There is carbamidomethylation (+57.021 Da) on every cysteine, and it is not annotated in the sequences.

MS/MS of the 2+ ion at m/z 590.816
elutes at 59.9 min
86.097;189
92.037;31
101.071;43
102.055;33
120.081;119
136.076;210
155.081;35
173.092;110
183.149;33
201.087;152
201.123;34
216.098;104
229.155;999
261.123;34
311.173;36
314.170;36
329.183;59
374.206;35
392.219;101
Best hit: AELSQLFYPL
ID confidence: 0.65
Other candidates: none of these, probability 0.35
Assignments: 86.097 (imm L/I), 101.071 (imm Q), 102.055 (imm E), 120.081 (imm F), 136.076 (imm Y), 173.092 (a2), 201.087 (b2), 201.123 (internal LS), 216.098 (internal SQ), 229.155 (y2), 261.123 (internal YP), 311.173 (internal LSQ-18), 314.170 (b3), 329.183 (internal LSQ), 374.206 (y3-18), 392.219 (y3)

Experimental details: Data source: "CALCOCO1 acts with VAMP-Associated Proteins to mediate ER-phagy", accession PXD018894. In terms of species, the sample is from Homo sapiens. Conditions of this sample: strain: Flp-In T-REx HEK293; material: cell lysate; genotype: stable expression of EGFP-CALCOCO1; treatment: bait: EGFP-CALCOCO1; extract: GFP immunoprecipitate. Protein cleavage by trypsin. Instrument = Q Exactive; fragmentation = HCD.